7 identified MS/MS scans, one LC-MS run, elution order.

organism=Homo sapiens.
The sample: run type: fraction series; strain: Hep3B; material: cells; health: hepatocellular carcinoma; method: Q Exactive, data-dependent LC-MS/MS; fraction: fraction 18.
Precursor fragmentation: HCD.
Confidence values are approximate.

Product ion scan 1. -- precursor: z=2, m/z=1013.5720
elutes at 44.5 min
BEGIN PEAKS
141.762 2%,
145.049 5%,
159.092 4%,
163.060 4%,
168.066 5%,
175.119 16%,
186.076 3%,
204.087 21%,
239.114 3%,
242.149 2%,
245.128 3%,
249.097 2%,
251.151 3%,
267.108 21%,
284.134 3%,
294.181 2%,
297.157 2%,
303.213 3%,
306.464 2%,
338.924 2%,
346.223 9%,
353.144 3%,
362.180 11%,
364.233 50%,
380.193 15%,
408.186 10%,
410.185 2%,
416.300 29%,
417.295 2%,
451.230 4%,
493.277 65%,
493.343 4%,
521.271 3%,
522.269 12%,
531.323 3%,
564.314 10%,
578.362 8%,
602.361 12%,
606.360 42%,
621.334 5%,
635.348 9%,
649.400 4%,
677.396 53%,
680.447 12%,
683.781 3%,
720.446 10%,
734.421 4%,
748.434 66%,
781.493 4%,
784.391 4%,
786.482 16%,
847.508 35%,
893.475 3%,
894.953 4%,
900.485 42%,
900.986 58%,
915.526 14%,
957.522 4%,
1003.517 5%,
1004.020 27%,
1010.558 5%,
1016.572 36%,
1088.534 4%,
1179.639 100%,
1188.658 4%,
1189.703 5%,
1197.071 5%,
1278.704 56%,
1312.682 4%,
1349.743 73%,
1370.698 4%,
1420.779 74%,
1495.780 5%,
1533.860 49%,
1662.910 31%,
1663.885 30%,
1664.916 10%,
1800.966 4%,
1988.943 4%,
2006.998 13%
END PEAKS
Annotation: {"175.119": "y1 +R", "303.213": "y2 +K", "416.300": "y3 +I", "531.323": "y4 +D", "602.361": "y5 +A", "786.482": "y7 +AI", "915.526": "y8 +E", "1016.572": "y9 +T", "1179.639": "y10 +Y", "1278.704": "y11 +V", "1349.743": "y12 +A", "1420.779": "y13 +A", "1533.860": "y14 +L", "1662.910": "y15 +E", "900.485": "y16++ +H", "364.233": "b3 +LIH", "493.277": "b4 +E", "606.360": "b5 +L", "677.396": "b6 +A", "748.434": "b7 +A", "847.508": "b8 +V", "1010.558": "b9 +Y", "346.223": "b3-H2O", "578.362": "a5", "649.400": "a6", "239.114": "int. HE-CO", "242.149": "int. AAV", "249.097": "int. HE-H2O", "251.151": "int. IH", "267.108": "int. HE", "362.180": "int. IHE-H2O", "380.193": "int. IHE", "451.230": "int. HELA", "900.986": "y16++ iso1"}
Sequences that fit: {"LIHELAAVYTEAIADIKR": 0.99}

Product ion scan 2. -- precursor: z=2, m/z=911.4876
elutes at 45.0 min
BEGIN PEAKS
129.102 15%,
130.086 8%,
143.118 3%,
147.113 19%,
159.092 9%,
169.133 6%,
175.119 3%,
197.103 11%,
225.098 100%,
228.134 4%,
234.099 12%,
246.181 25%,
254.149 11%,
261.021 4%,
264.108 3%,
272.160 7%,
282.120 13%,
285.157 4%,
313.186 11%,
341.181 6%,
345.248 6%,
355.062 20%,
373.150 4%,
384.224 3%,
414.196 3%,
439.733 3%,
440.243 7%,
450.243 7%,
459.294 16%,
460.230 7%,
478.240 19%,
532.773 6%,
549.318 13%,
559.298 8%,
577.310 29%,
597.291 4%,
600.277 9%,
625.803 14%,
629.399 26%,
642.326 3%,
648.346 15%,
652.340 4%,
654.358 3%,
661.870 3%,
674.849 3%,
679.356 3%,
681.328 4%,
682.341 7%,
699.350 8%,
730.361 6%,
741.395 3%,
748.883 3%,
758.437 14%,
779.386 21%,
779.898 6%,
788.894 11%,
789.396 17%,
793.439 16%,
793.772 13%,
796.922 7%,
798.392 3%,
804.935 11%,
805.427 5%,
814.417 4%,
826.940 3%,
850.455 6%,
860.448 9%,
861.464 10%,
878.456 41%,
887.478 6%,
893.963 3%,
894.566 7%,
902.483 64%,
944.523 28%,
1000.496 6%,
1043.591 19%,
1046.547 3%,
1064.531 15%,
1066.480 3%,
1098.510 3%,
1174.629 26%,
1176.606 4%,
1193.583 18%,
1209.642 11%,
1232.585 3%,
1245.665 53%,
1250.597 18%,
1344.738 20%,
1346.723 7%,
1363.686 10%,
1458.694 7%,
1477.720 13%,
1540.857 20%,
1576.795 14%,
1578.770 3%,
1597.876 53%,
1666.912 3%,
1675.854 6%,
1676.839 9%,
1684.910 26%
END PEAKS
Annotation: {"147.113": "y1 +K", "246.181": "y2 +V", "345.248": "y3 +V", "459.294": "y4 +N", "629.399": "y6 +GL", "758.437": "y7 +E", "944.523": "y8 +W", "1043.591": "y9 +V", "1174.629": "y10 +M", "1245.665": "y11 +A", "1344.738": "y12 +V", "1540.857": "y14 +PV", "1597.876": "y15 +G", "1684.910": "y16 +S", "225.098": "b2 +HS", "282.120": "b3 +G", "478.240": "b5 +PV", "577.310": "b6 +V", "648.346": "b7 +A", "779.386": "b8 +M", "878.456": "b9 +V", "439.733": "b9++", "1064.531": "b10 +W", "532.773": "b10++", "1193.583": "b11 +E", "597.291": "b11++", "1250.597": "b12 +G", "625.803": "b12++", "1363.686": "b13 +L", "682.341": "b13++", "1477.720": "b14 +N", "1576.795": "b15 +V", "788.894": "b15++", "1675.854": "b16 +V", "129.102": "y1-H2O", "130.086": "y1-NH3", "1666.912": "y16-H2O", "264.108": "b3-H2O", "460.230": "b5-H2O", "559.298": "b6-H2O", "860.448": "b9-H2O", "1232.585": "b12-H2O", "730.361": "b14-H2O++", "779.898": "b15-H2O++", "197.103": "a2", "450.243": "a5", "549.318": "a6", "850.455": "a9", "902.483": "precursor-H2O++", "228.134": "int. LN", "254.149": "int. GPV", "285.157": "int. GLN", "313.186": "int. NVV", "341.181": "int. SGPV", "373.150": "int. WEG", "384.224": "int. GLNV", "414.196": "int. EGLN", "159.092": "immonium W", "789.396": "b15++ iso1"}
Sequences that fit: {"HSGPVVAMVWEGLNVVK": 0.99}

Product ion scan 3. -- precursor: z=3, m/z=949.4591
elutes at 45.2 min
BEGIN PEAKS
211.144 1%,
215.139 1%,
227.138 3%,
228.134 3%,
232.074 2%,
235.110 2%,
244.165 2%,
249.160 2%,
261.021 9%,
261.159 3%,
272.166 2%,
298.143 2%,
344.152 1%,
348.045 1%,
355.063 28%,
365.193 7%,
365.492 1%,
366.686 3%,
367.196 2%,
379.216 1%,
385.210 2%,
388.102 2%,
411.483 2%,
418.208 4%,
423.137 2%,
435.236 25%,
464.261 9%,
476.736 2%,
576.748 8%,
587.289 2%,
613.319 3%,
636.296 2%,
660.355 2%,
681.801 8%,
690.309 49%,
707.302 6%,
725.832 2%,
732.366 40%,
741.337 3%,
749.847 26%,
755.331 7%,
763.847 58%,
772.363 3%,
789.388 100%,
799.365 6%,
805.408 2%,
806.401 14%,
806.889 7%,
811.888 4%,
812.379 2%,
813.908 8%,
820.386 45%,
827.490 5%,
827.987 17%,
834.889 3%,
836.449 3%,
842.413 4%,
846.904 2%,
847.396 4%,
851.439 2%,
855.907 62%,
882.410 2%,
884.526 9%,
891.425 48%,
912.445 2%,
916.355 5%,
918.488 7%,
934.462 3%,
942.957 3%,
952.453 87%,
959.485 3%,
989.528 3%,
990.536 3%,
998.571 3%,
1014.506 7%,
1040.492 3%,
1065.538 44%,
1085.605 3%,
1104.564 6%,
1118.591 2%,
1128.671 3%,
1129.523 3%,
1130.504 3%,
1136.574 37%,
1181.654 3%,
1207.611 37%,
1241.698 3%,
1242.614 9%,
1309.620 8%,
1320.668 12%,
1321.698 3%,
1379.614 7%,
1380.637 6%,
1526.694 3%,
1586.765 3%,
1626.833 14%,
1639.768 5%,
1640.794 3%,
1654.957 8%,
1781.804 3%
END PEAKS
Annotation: {"435.236": "y3 +PYR", "732.366": "y6 +PAE", "366.686": "y6++", "789.388": "y7 +G", "952.453": "y8 +Y", "476.736": "y8++", "1065.538": "y9 +L", "1136.574": "y10 +A", "1207.611": "y11 +A", "228.134": "b2 +IN", "365.193": "b3 +H", "464.261": "b4 +V", "805.408": "b7 +FGH", "918.488": "b8 +L", "989.528": "b9 +A", "1104.564": "b10 +D", "1379.614": "b12 +C[+57.0215]D", "690.309": "b12++", "1526.694": "b13 +F", "763.847": "b13++", "1639.768": "b14 +L", "820.386": "b14++", "855.907": "b15++ +A", "891.425": "b16++ +A", "418.208": "y3-NH3", "772.363": "y7-NH3", "681.801": "b12-NH3++", "755.331": "b13-NH3++", "846.904": "b15-H2O++", "847.396": "b15-NH3++", "882.410": "b16-H2O++", "261.159": "int. FL", "990.536": "b9 iso1"}
Sequences that fit: {"INHVFGHLADC[+57.0215]DFLAALYGPAEPYR": 0.99}

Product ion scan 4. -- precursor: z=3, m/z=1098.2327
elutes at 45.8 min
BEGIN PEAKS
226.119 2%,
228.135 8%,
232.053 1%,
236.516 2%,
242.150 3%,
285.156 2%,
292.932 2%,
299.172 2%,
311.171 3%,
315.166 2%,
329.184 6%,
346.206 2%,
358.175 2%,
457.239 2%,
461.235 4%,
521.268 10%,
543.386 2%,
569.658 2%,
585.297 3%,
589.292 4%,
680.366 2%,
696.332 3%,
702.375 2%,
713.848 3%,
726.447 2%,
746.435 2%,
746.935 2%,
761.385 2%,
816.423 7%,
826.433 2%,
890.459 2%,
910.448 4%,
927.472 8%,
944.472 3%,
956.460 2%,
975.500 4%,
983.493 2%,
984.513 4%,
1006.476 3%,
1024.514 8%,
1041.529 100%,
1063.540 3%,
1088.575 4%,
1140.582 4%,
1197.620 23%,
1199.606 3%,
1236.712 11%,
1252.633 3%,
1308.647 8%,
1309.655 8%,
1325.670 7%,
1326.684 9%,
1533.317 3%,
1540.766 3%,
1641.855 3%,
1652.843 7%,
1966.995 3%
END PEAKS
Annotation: {"346.206": "y3 +QAK", "461.235": "y4 +D", "589.292": "y5 +Q", "702.375": "y6 +I", "816.423": "y7 +N", "944.472": "y8 +Q", "1041.529": "y9 +P", "521.268": "y9++", "1140.582": "y10 +V", "1197.620": "y11 +G", "1325.670": "y12 +Q", "228.135": "b2 +NL", "329.184": "b3 +T", "457.239": "b4 +Q", "585.297": "b5 +Q", "826.433": "b7 +LQ", "927.472": "b8 +T", "713.848": "b12++", "1652.843": "b14 +LL", "1966.995": "b17 +SNI", "1024.514": "y9-NH3", "1308.647": "y12-NH3", "311.171": "b3-H2O", "680.366": "b6-H2O", "910.448": "b8-NH3", "761.385": "b13-H2O++", "975.500": "b17-NH3++", "226.119": "int. PQ", "242.150": "int. QL", "285.156": "int. QGV", "299.172": "int. IQG", "315.166": "int. LSN", "696.332": "int. PQNIQD", "1309.655": "y12-NH3 iso1", "1326.684": "y12 iso1"}
Sequences that fit: {"NLTQQLQTTC[+57.0215]HTLLSNIQGVPQNIQDQAK with an M+1 precursor": 0.90}

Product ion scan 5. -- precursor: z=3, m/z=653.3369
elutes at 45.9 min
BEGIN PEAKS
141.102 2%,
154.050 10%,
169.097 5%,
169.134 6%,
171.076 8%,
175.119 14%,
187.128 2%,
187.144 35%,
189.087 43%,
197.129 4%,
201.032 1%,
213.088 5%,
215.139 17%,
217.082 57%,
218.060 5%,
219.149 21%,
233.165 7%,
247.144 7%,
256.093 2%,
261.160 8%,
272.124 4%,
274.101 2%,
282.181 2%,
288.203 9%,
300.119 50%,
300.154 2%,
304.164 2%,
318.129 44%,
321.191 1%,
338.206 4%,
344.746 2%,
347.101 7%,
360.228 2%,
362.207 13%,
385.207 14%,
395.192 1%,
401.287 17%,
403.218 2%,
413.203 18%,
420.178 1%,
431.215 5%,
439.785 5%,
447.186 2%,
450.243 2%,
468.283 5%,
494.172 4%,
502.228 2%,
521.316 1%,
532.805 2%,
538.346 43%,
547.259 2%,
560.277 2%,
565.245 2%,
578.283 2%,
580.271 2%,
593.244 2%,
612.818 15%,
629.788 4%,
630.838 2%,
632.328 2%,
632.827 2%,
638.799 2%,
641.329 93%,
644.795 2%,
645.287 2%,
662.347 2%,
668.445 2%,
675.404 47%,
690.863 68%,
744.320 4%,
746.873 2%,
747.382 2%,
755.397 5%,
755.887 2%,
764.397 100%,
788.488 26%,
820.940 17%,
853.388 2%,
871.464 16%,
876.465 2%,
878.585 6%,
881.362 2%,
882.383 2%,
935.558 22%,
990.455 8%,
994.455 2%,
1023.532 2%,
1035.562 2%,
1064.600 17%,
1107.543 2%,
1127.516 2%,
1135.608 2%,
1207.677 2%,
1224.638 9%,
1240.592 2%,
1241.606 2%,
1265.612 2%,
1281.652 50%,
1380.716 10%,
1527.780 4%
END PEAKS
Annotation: {"175.119": "y1 +R", "288.203": "y2 +L", "401.287": "y3 +L", "538.346": "y4 +H", "675.404": "y5 +H", "338.206": "y5++", "788.488": "y6 +L", "935.558": "y7 +F", "468.283": "y7++", "1064.600": "y8 +E", "532.805": "y8++", "1224.638": "y9 +C[+57.0215]", "612.818": "y9++", "1281.652": "y10 +G", "641.329": "y10++", "1380.716": "y11 +V", "690.863": "y11++", "1527.780": "y12 +F", "764.397": "y12++", "820.940": "y13++ +I", "871.464": "y14++ +T", "217.082": "b2 +SE", "318.129": "b3 +T", "431.215": "b4 +I", "578.283": "b5 +F", "521.316": "y4-NH3", "261.160": "y4-NH3++", "632.328": "y10-H2O++", "755.397": "y12-H2O++", "755.887": "y12-NH3++", "300.119": "b3-H2O", "413.203": "b4-H2O", "560.277": "b5-H2O", "189.087": "a2", "403.218": "a4", "187.144": "int. TI-CO", "197.129": "int. TI-H2O", "215.139": "int. TI", "218.060": "int. GC[+57.0215]", "219.149": "int. FV-CO", "247.144": "int. FV", "304.164": "int. FVG", "347.101": "int. GC[+57.0215]E", "360.228": "int. IFV", "362.207": "int. TIF", "494.172": "int. GC[+57.0215]EF", "632.827": "y10-H2O++ iso1"}
Sequences that fit: {"SETIFVGC[+57.0215]EFLHHLLR": 0.99}

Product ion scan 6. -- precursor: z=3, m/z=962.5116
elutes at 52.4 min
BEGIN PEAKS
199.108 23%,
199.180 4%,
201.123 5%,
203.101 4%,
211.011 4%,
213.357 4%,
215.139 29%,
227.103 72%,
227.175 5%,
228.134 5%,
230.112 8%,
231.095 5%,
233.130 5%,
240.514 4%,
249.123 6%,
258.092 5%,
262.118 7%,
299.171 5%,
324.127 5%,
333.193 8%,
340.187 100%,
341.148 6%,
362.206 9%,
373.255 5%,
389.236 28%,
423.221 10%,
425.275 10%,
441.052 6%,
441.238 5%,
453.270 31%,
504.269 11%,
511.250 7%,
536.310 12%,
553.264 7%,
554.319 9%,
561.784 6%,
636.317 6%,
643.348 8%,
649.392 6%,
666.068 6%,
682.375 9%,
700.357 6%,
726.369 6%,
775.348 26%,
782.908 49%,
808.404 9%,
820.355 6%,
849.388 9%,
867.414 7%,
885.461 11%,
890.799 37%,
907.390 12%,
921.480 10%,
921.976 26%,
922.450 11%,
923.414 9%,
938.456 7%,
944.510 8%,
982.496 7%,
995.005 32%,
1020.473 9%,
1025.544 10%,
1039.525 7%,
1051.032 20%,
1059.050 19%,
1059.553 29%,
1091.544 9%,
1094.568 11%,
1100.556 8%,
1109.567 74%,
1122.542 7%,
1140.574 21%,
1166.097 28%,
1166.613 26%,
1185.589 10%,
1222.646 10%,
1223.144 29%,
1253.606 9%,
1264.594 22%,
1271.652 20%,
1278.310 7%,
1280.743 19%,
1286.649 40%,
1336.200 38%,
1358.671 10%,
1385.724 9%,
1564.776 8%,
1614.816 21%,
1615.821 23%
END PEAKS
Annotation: {"389.236": "y3 +LEK", "504.269": "y4 +D", "1025.544": "y9", "1185.589": "y10 +C[+57.0215]", "1286.649": "y11 +T", "1385.724": "y12 +V", "1614.816": "y14 +TQ", "921.480": "y16++ +NL", "995.005": "y17++ +F", "1059.050": "y18++ +Q", "1109.567": "y19++ +T", "1166.097": "y20++ +I", "1222.646": "y21++ +L", "890.799": "y23+++ +PE", "215.139": "b2 +TL", "441.238": "b4 +PE", "554.319": "b5 +L", "1100.556": "y19-H2O++", "423.221": "b4-H2O", "536.310": "b5-H2O", "649.392": "b6-H2O", "1140.574": "b10-NH3", "340.187": "int. LPE", "453.270": "int. LPEL", "682.375": "int. PELITQ", "921.976": "y16++ iso1", "1059.553": "y18++ iso1", "1223.144": "y21++ iso1", "1615.821": "y14 iso1"}
Sequences that fit: {"TLPELITQFNLTQVTC[+57.0215]HSALLDLEK with an M+1 precursor": 0.90}

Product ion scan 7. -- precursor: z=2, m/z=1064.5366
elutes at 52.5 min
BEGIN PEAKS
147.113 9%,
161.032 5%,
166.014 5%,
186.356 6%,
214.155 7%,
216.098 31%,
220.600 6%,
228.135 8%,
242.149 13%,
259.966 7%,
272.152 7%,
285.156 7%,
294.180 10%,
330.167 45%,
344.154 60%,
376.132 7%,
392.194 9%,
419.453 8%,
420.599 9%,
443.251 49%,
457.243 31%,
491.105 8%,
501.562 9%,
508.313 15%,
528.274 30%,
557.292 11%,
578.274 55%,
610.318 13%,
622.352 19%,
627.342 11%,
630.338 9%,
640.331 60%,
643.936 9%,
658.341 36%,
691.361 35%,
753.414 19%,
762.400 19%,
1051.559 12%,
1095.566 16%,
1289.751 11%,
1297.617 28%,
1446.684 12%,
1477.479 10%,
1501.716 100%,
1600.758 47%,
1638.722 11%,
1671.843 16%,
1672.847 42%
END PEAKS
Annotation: {"147.113": "y1 +K", "392.194": "y3 +NM", "578.274": "y4 +W", "691.361": "y5 +L", "762.400": "y6 +A", "1095.566": "y9 +GYL", "1297.617": "y11 +SD", "1501.716": "y13 +GF", "1600.758": "y14 +V", "1671.843": "y15 +A", "216.098": "b2 +TN", "344.154": "b3 +Q", "457.243": "b4 +L", "528.274": "b5 +A", "627.342": "b6 +V", "610.318": "b6-NH3", "214.155": "int. QL-CO", "228.135": "int. AVG", "242.149": "int. QL"}
Sequences that fit: {"TNQLAVGFSDGYLALWNMK": 0.90}